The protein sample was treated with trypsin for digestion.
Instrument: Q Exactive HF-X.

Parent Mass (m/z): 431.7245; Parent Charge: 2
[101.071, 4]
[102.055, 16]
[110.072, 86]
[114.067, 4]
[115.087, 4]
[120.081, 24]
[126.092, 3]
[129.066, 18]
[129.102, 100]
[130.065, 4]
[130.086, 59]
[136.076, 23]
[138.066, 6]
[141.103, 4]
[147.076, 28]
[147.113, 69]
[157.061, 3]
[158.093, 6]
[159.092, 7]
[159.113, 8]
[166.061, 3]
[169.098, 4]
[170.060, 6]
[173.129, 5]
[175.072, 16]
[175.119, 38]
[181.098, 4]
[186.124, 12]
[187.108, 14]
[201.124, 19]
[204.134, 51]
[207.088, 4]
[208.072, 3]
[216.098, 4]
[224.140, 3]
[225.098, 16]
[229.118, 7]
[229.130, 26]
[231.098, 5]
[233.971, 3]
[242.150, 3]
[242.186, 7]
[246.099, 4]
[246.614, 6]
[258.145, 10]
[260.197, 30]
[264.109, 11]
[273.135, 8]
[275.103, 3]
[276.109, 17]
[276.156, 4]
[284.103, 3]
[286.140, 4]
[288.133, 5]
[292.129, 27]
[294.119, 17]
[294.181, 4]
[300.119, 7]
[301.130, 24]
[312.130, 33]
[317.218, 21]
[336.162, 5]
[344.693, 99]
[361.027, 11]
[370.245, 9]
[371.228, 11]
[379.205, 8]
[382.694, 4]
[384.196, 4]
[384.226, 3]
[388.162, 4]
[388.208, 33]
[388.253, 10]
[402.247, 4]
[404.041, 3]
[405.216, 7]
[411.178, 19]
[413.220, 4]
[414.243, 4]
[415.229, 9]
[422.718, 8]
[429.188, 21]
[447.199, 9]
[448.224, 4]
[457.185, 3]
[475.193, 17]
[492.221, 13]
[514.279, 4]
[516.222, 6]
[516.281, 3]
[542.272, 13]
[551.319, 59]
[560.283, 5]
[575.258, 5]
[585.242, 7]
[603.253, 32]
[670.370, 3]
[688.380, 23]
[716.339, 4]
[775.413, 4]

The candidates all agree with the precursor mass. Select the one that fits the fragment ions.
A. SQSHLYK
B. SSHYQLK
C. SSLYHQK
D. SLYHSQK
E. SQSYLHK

It is B, SSHYQLK.

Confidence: 99%
Peak labels: y1 147.113; y2 260.197; y3 388.253; y4 551.319; y5 688.380; y5 2+ 344.693; y6 775.413; y6 2+ 388.208; b2 175.072; b3 312.130; b4 475.193; b5 603.253; b6 716.339; y1-H2O 129.102; y1-NH3 130.086; y2-H2O 242.186; y3-H2O 370.245; y3-NH3 371.228; y6-H2O 2+ 379.205; b2-H2O 157.061; b3-H2O 294.119; b4-H2O 457.185; b5-H2O 585.242; a2 147.076; a4 447.199; a5 575.258; prec-H2O 2+ 422.718; SH-H2O internal 207.088; SH internal 225.098; QL internal 242.150; HY-CO internal 273.135; YQ internal 292.129; HY internal 301.130; SHY internal 388.162; YQL internal 405.216; HYQ internal 429.188; SHYQ internal 516.222; HYQL internal 542.272; Q immonium 101.071; H immonium 110.072; Y immonium 136.076